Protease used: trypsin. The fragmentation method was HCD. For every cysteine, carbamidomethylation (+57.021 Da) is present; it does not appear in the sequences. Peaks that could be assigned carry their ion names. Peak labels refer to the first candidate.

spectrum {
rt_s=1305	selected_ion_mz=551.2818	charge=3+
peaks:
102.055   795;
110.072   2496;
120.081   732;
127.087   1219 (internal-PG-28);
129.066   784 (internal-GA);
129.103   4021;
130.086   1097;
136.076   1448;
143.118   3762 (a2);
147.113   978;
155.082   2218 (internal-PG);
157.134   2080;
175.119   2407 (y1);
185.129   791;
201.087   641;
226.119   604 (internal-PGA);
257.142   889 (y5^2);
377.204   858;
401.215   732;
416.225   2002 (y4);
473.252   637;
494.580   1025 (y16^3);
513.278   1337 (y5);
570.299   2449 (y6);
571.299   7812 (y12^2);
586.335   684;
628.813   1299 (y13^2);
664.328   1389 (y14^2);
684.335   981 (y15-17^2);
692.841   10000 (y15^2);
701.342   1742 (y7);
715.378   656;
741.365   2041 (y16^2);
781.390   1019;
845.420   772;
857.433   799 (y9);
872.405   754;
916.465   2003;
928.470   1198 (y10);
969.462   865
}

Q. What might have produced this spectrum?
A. GLPGADGRAGVMGPPGSR, 99%